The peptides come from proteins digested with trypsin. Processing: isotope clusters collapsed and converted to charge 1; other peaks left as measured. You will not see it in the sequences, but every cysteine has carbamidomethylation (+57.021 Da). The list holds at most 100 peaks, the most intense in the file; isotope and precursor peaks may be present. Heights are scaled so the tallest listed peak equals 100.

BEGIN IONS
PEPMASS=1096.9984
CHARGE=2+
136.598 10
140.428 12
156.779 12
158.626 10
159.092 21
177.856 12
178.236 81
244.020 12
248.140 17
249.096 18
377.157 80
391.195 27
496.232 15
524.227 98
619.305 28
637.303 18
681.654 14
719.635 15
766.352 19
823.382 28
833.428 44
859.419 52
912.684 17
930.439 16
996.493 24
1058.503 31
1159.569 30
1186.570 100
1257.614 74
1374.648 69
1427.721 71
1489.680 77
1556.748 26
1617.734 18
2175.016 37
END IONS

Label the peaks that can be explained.
y3 at 391.195, y5 at 619.305, y7 at 833.428, y8 at 996.493, y9 at 1159.569, y11 at 1374.648, y12 at 1489.680, y13 at 1617.734, a2 at 248.140, immonium W at 159.092

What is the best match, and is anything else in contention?
  QFWNQDSQYYTILDESR [99%]

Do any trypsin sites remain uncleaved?
No missed sites.

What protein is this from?
Myotubularin-related protein 10-B (LOC113503600, A0A7E5WL24, Trichoplusia ni), residues 342 to 358.

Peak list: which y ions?
y3, y5, y7, y8, y9, y11, y12 and y13.